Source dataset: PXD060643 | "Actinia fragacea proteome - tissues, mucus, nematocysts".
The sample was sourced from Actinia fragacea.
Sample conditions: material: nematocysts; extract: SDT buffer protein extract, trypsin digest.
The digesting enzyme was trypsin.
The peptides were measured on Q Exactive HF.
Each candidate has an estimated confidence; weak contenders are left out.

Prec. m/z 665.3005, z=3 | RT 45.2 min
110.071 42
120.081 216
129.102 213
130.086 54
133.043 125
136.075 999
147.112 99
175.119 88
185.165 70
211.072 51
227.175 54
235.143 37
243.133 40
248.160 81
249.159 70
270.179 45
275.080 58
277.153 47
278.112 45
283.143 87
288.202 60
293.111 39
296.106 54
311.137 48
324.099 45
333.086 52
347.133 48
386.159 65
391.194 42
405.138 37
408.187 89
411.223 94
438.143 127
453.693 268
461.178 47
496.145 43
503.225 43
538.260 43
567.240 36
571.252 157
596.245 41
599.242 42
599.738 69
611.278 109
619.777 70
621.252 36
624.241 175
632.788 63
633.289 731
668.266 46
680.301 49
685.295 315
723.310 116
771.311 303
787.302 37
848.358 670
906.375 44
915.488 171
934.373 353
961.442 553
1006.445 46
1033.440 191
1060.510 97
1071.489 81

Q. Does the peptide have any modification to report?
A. Yes, the peptide has carbamidomethylation on C6 and carbamidomethylation on C12.

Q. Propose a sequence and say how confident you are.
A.
1) FYKGDC(+57.02)YVIYNC(+57.02)YTK: secure

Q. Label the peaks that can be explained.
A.
  136.075 immonium Y
  848.358 y6
  961.442 y7
  934.373 b7
  685.295 y5
  771.311 b6
  120.081 immonium F
  129.102 y1-H2O
  1033.440 b8
  571.252 y4
  438.143 internal-YNC(+57.02)
  133.043 immonium C(cam)
  611.278 b5
  147.112 y1
  1060.510 y8
  411.223 y3
  283.143 a2
  248.160 y2
  249.159 internal-IY-CO
  386.159 b6(2+)
  275.080 internal-NC(+57.02)
  130.086 y1-NH3
  296.106 internal-C(+57.02)Y-CO
  333.086 internal-GDC(+57.02)
  311.137 b2
  277.153 internal-IY
  461.178 internal-KGDC(+57.02)
  668.266 y5-NH3
  278.112 internal-YN
  324.099 internal-C(+57.02)Y
  906.375 a7
  496.145 internal-GDC(+57.02)Y
  391.194 internal-IYN